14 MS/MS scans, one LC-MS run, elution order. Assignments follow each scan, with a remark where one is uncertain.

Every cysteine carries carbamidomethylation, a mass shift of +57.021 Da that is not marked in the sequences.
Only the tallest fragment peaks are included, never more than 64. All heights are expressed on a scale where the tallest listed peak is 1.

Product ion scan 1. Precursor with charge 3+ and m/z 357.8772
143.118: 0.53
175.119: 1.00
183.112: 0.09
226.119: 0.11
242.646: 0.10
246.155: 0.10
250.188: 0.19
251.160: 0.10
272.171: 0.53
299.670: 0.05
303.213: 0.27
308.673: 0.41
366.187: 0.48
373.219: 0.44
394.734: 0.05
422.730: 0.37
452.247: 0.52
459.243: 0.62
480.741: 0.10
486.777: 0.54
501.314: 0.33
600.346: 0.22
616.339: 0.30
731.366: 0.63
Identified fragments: y1 175.119; y4-NH3 2+ 242.646; y4 2+ 251.160; y5-H2O 2+ 299.670; y5 2+ 308.673; y6 2+ 366.187; y7 2+ 422.730; y4 501.314; y5 616.339; y6 731.366
Possible peptides:
1. IIIDDVNLR with an M+1 precursor (confidence 0.90)
Monoisotopic mass: 1069.6132 Da
Intensity explained: 47%
Observed mass: 1070.610 Da (M+1 peak)
Stretches of unproven order: V6-L8

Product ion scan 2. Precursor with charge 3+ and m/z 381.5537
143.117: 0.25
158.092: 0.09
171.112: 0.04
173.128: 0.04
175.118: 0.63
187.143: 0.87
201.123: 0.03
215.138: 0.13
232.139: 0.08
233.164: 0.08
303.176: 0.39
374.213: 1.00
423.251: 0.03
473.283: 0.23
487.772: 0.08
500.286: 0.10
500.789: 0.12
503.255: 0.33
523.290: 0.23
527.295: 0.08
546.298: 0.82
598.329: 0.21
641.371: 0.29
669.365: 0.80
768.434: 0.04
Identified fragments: internal AV-CO 143.117; y1-NH3 158.092; internal AV 171.112; y1 175.118; y2 232.139; y3 303.176; y4 374.213; y5 473.283; y10 2+ 500.286; y10 2+ isotope 500.789; b5 527.295; b6 598.329; a7 641.371; b7 669.365; b8 768.434
Possible peptides:
1. AALRDAAVAAGR with an M+1 precursor (confidence 0.99)
Monoisotopic mass: 1140.6364 Da
Intensity explained: 62%
Observed mass: 1141.639 Da (M+1 peak)
Stretches of unproven order: L3-D5

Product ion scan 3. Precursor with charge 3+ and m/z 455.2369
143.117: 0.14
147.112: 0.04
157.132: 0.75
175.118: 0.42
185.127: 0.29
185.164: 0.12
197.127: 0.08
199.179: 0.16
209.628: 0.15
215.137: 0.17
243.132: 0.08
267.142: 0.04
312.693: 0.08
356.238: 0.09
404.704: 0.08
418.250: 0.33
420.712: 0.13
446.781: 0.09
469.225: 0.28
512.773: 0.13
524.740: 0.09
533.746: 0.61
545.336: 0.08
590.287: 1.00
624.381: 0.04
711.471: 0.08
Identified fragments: a2 157.132; y1 175.118; b2 185.127; y3 2+ 209.628; internal IE-CO 215.137; internal IE 243.132; y4 2+ 267.142; y6 2+ 404.704; y3 418.250; y7 2+ 469.225; y8-H2O 2+ 524.740; y8 2+ 533.746; y9 2+ 590.287
Possible peptides:
1. ALIEEQFN(deam)SRR (confidence 0.98)
Monoisotopic mass: 1362.6892 Da
Intensity explained: 77%
Observed mass: 1362.689 Da
Stretches of unproven order: A1-L2, Q6-F7, S9-R10

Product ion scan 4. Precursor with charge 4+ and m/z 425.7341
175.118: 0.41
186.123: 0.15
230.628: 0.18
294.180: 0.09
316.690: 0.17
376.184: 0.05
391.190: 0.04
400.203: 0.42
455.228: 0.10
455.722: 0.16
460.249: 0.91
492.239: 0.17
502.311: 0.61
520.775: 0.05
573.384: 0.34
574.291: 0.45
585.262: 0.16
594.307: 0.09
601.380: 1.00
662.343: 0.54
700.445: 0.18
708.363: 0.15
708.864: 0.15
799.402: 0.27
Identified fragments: y1 175.118; internal DLF 376.184; y3 391.190; y7 2+ 400.203; y8-H2O 2+ 455.228; y8-NH3 2+ 455.722; y4 492.239; y9 2+ 520.775; y10 2+ 594.307; y6 662.343; y12 2+ 708.363; y12 2+ isotope 708.864; y7 799.402
Possible peptides:
1. VGKDLFIQHGLTTN(deam)R (confidence 0.98)
Monoisotopic mass: 1698.9053 Da
Intensity explained: 38%
Observed mass: 1698.907 Da
Stretches of unproven order: V1-K3, D4-L5, I7-Q8, G10-L11, T13-N14

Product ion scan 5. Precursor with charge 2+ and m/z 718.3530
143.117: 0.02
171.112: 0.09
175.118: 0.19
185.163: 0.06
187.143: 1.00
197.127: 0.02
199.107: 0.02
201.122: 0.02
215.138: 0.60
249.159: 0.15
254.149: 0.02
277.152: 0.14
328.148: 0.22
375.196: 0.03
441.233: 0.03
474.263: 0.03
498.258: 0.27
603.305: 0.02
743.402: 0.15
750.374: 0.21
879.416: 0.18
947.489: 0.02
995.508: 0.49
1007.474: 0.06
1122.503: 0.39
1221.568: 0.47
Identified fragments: internal VA-CO 143.117; internal VA 171.112; y1 175.118; a2 187.143; b2-H2O 197.127; b2 215.138; y3 375.196; y4 474.263; y5 603.305; y6 750.374; y7 879.416; y8 1007.474; y9 1122.503; y10 1221.568
Possible peptides:
1. TIVDQQ(deam)FEVAQ(deam)R (confidence 0.90)
Monoisotopic mass: 1434.6991 Da
Intensity explained: 67%
Observed mass: 1434.691 Da
Stretches of unproven order: T1-I2, A10-Q11

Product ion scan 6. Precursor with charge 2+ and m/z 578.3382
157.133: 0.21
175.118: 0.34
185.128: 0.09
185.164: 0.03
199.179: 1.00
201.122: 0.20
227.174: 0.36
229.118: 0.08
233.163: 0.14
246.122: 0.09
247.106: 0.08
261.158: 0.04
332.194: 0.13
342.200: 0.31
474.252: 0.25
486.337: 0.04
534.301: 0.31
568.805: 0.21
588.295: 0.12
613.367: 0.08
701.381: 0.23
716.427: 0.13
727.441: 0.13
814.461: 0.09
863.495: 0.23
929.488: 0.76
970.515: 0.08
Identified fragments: a2 199.179; internal ID-CO 201.122; b2 227.174; internal ID 229.118; b3 342.200; y4 474.252; y5 588.295; y6 701.381; y7 814.461; y8 929.488
Possible peptides:
1. LIDIINPTQ(deam)K (confidence 0.95)
Monoisotopic mass: 1154.6547 Da
Intensity explained: 59%
Observed mass: 1154.662 Da
Stretches of unproven order: P7-K10

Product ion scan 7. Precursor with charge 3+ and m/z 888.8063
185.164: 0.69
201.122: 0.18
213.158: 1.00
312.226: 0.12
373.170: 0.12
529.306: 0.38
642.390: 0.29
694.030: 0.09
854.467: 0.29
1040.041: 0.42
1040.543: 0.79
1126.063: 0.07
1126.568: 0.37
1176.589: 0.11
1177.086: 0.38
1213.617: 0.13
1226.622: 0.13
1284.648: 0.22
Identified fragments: a2 185.164; internal VT 201.122; b2 213.158; b3 312.226; internal VTGN(deam) 373.170; y4 529.306; y5 642.390; y7 854.467; y20 2+ 1040.041; y20 2+ isotope 1040.543; y22 2+ 1126.063; y22 2+ isotope 1126.568; y23 2+ 1176.589; y23 2+ isotope 1177.086; y11 1213.617; y12 1284.648
Possible peptides:
1. VLVTGN(deam)PANTNALIASSNAPDIPKER with an M+1 precursor (confidence 0.70)
2. VLVTGNPAN(deam)TNALIASSNAPDIPKER with an M+1 precursor (confidence 0.20)
Observed mass: 2663.397 Da (M+1 peak)

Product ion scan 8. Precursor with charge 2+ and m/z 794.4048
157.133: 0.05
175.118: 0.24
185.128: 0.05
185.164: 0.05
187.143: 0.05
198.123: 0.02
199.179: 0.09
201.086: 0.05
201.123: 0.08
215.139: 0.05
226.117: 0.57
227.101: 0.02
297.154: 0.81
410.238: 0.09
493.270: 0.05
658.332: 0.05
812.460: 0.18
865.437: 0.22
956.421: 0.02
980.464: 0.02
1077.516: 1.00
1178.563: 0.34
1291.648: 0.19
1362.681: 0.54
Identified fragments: internal AI-CO 157.133; y1 175.118; internal AI 185.128; internal IT-CO 187.143; a2 198.123; internal IT 215.139; b2 226.117; b3 297.154; b4 410.238; b5-H2O 493.270; y7 865.437; y8 980.464; y9 1077.516; y10 1178.563; y11 1291.648; y12 1362.681
Possible peptides:
1. PQAITPDALDEYVR (confidence 0.99)
Monoisotopic mass: 1586.7940 Da
Intensity explained: 89%
Observed mass: 1586.795 Da
Stretches of unproven order: P1-Q2, A8-V13

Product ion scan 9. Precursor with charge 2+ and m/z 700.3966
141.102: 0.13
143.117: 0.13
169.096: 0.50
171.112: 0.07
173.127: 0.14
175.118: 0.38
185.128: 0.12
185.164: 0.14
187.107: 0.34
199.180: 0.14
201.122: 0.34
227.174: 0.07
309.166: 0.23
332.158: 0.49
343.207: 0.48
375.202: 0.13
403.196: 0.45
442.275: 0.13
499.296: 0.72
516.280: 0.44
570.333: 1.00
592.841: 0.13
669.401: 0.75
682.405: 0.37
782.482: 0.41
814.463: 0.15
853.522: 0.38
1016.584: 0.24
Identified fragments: internal PA-CO 141.102; internal VA-CO 143.117; internal PA 169.096; internal VA 171.112; y1 175.118; internal AL 185.128; a2 187.107; internal PAY 332.158; y3 343.207; internal PAYA 403.196; y4 442.275; y5 499.296; internal PAYAL 516.280; y6 570.333; y12 2+ 592.841; y7 669.401; y8 782.482; y9 853.522; y10 1016.584
Possible peptides:
1. DVPAYALVAGVPAR with an M+1 precursor (confidence 0.99)
Monoisotopic mass: 1397.7667 Da
Intensity explained: 81%
Observed mass: 1398.779 Da (M+1 peak)
Stretches of unproven order: D1-V2, P3-A4, P12-A13

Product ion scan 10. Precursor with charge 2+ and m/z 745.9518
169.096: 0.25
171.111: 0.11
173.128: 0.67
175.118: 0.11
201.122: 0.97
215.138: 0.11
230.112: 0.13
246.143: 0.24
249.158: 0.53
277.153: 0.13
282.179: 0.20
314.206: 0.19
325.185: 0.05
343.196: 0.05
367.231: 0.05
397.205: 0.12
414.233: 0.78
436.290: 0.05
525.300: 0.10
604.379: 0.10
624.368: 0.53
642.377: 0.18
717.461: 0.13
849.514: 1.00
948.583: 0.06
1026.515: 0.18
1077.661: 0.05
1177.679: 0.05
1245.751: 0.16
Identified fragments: internal PA 169.096; a2 173.128; b2 201.122; internal LT 215.138; internal TQ 230.112; y2 246.143; internal IPA 282.179; b3 314.206; internal QVP 325.185; internal LTQ 343.196; y4-NH3 397.205; y4 414.233; internal PKPI 436.290; b5-H2O 525.300; internal PKPIPA 604.379; y6 624.368; b6 642.377; y8 849.514; y9 948.583; b10 1077.661; y11 1177.679; b12 1245.751
Possible peptides:
1. TVLTQVPKPIPALN (confidence 0.99)
Monoisotopic mass: 1489.8868 Da
Intensity explained: 83%
Observed mass: 1489.889 Da
Stretches of unproven order: T1-V2, T4-Q5, P7-K8, P9-I10, P11-A12, L13-N14

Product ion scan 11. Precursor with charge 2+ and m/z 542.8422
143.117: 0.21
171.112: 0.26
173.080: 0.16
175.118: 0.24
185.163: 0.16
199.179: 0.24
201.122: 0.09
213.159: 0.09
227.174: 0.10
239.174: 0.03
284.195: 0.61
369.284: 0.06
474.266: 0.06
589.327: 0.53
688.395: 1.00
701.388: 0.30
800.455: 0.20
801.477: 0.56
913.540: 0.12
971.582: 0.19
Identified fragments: a2 143.117; b2 171.112; y1 175.118; internal LI-CO 199.179; internal LS 201.122; internal LI 227.174; b3 284.195; y6 688.395; y7 801.477
Possible peptides:
1. GLILAEILSR (confidence 0.80)
2. anything else (confidence 0.20)
Observed mass: 1083.670 Da

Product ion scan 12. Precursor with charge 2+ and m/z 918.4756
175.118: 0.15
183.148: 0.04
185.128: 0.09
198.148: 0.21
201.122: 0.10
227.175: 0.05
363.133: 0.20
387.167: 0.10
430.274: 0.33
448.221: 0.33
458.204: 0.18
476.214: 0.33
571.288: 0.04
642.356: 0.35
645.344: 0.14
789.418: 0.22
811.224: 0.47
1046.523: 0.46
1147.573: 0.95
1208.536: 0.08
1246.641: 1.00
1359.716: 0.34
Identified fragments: y1 175.118; internal LA 185.128; internal VT 201.122; internal LI 227.175; b4 363.133; y4 430.274; a5 448.221; b5-H2O 458.204; b5 476.214; b6-H2O 571.288; y6 642.356; b8 789.418; b11 1046.523; y11 1147.573; y12 1246.641; y13 1359.716
Possible peptides:
1. ASM(ox)GLIVTEGAFPDLAAR with an M+1 precursor (confidence 0.99)
Monoisotopic mass: 1833.9295 Da
Intensity explained: 83%
Observed mass: 1834.937 Da (M+1 peak)
Stretches of unproven order: A1-G4, E9-A11, P13-D14, L15-A17

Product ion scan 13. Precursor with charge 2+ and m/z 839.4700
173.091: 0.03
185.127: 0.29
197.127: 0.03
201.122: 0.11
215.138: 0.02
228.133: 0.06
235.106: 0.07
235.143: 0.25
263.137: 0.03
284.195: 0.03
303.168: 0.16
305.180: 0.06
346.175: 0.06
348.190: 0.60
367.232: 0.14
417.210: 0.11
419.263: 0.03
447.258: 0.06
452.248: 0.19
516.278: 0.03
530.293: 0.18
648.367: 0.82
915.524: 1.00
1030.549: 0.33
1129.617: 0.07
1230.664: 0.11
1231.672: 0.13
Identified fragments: b2 185.127; internal PV 197.127; internal VT 201.122; internal AY 235.106; internal YV-CO 235.143; internal YV 263.137; y3 305.180; b3 348.190; internal GIPV 367.232; a4 419.263; b4 447.258; y4 452.248; b5-H2O 530.293; y6 648.367; y9 915.524; y10 1030.549; y11 1129.617; y12 1230.664; y12 isotope 1231.672
Possible peptides:
1. IAYVTVDPGIPVFGTK with an M+1 precursor (confidence 0.99)
Monoisotopic mass: 1675.9185 Da
Intensity explained: 90%
Observed mass: 1676.925 Da (M+1 peak)
Stretches of unproven order: I1-A2, P8-I10, P11-V12, G14-K16

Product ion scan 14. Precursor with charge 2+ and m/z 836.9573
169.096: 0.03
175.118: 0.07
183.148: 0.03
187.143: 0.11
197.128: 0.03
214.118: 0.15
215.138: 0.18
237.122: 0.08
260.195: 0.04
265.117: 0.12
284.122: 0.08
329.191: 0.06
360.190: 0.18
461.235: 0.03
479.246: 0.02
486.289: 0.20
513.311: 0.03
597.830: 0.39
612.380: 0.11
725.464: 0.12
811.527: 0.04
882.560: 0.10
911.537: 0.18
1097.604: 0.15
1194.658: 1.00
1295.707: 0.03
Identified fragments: y1 175.118; a2 187.143; b2-H2O 197.128; b2 215.138; internal TY-CO 237.122; internal TY 265.117; internal PGQ(deam) 284.122; y3 329.191; b3-H2O 360.190; b4-H2O 461.235; b4 479.246; y5 513.311; y11 2+ 597.830; y6 612.380; y7 725.464; y8 911.537; y10 1097.604; y11 1194.658; y12 1295.707
Possible peptides:
1. LTYTPGQ(deam)WLVLAGPR (confidence 0.98)
Monoisotopic mass: 1671.8984 Da
Intensity explained: 84%
Observed mass: 1671.900 Da
Stretches of unproven order: L1-T2, G6-Q7, L11-A12, G13-P14

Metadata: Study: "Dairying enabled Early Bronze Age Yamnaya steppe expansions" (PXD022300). Calculus decalcified in EDTA; proteins digested with trypsin by filter-aided sample preparation or SP3; C18 StageTip cleanup; nanoLC-MS/MS on a C18 HSS T3 column, data-dependent HCD on a Q Exactive HF or a Q Exactive. Recorded for this sample: organism: Homo sapiens; material: dental calculus (ancient). Digestion enzyme: trypsin. Mass spectrometer used: Q Exactive HF.